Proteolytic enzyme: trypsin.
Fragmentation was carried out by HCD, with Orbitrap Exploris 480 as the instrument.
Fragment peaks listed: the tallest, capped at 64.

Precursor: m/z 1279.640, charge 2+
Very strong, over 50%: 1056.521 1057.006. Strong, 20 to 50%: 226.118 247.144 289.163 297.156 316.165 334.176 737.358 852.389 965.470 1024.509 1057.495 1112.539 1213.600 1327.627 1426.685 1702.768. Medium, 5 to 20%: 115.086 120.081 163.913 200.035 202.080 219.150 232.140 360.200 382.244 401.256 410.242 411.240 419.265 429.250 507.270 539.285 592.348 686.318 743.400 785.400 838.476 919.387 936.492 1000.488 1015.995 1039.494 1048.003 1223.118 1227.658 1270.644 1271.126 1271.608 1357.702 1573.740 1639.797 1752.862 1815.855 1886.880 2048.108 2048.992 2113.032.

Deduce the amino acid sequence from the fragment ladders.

Precursor: m/z 1279.640; charge: 2+; neutral mass: 2557.265 Da.

Reading from the C-terminal end, the y series starts at water plus a proton (19.018):
y2 232.140: +213.122 = a gap that fits G + R, or N + V (order open)
y3 289.163: +57.023 = G
y4 360.200: +71.037 = A
y5 507.270: +147.070 = F
y7 737.358: +230.088 = a gap that fits E + T (order open)
y8 852.389: +115.031 = D
y9 965.470: +113.081 = L/I
y10 1112.539: +147.069 = F
y11 1213.600: +101.061 = T
y12 1327.627: +114.027 = N
y13 1426.685: +99.058 = V
y14 1573.740: +147.055 = M(+15.99)
y15 1702.768: +129.028 = E
y16 1815.855: +113.087 = L/I
y17 1886.880: +71.025 = A
Mass difference, last y ion to MH+: 671.39 = residues left unassigned

Reading the b ions from the N-terminus, with a proton (1.007) as the start:
b2 247.144: +246.137 = a gap that fits F + V (order open)
b3 334.176: +87.032 = S
b ion 743.400: +409.224 = residues left unassigned

b 334.176 plus y 1886.880 differs from the neutral mass plus two protons by 338.22 = residues left unassigned

Together the steps give {246.137}S{338.22}ALEM[Oxidation]VNTFLD{230.088}FAG{213.122}, with each open stretch written as its mass. Each L may be isoleucine.

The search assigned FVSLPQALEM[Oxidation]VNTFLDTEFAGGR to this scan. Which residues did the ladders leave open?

246.137: FV, 246.137 by calculation
338.22: LPQ, 338.195 by calculation
230.088: TE, 230.090 by calculation
213.122: GR, 213.123 by calculation
Total: 2557.252 Da calculated, 2557.265 Da from the precursor.

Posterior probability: 0.99
Annotated peaks:
120.081 F immonium
219.150 a2+
226.118 int. PQ
232.140 y2+
247.144 b2+
289.163 y3+
297.156 int. PQA
316.165 b3-H2O+
334.176 b3+
360.200 y4+
410.242 int. LPQA
429.250 b4-H2O+
507.270 y5+
539.285 int. PQALE
686.318 int. PQALEM[Oxidation]
737.358 y7+
743.400 b7+
838.476 b8-H2O+
852.389 y8+
965.470 y9+
1024.509 y19-CH4SO++
1048.003 y19-NH3++
1056.521 y19++
1112.539 y10+
1213.600 y11+
1270.644 parent-H2O++
1271.126 parent-NH3++
1327.627 y12+
1426.685 y13+
1573.740 y14+
1702.768 y15+
1815.855 y16+
1886.880 y17+